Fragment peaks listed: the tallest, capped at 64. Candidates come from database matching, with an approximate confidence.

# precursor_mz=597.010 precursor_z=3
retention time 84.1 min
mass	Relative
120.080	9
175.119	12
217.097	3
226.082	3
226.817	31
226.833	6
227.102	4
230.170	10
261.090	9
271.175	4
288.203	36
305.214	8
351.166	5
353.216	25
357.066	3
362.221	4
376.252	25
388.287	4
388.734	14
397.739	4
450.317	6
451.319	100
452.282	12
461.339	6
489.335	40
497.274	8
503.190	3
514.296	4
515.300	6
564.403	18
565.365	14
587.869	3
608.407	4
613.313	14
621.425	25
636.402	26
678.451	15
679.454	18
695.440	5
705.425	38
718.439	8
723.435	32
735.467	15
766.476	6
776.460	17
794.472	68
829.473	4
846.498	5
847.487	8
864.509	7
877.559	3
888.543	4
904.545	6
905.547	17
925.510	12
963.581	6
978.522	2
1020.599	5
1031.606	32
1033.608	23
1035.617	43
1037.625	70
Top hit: (+304.21)-AIFSAMENGLK(+304.21) - 99%
Mods: a TMTpro tag on the N-terminus and a TMTpro tag on K11
Calculated mass: 1788.0101 Da
Share of listed intensity explained: 50%
Backbone bonds with an ion: 10 of 10
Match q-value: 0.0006
Source protein: Bdellovibrio beta-sandwich domain-containing protein (Bd1046, Q6MP22)
Precursor neutral mass: 1788.008 Da
Order taken from the database: none
What each peak is: 120.080 -> Imm-F; 261.090 -> internal ME; 305.214 -> intact tag; 376.252 -> b1; 451.319 -> y1; 461.339 -> a2; 489.335 -> b2; 564.403 -> y2; 608.407 -> a3; 621.425 -> y3; 636.402 -> b3; 695.440 -> a4; 705.425 -> b4-H2O; 718.439 -> y4-NH3; 723.435 -> b4; 735.467 -> y4; 766.476 -> a5; 776.460 -> b5-H2O; 794.472 -> b5; 846.498 -> y5-H2O; 847.487 -> y5-NH3; 864.509 -> y5; 925.510 -> b6; 978.522 -> y6-NH3

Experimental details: Sample: Bdellovibrio bacteriovorus HD100. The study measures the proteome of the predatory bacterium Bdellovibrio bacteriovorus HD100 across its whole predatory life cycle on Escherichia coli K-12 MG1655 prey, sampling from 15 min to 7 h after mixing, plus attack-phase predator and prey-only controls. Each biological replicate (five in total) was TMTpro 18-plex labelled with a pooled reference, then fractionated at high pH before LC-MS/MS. Sample details: strain: HD100 and K-12 MG1655; material: cell pellet; genotype: wild type; medium: Ca/HEPES buffer. Proteins were digested with trypsin. Analysis was carried out on Orbitrap Fusion Lumos.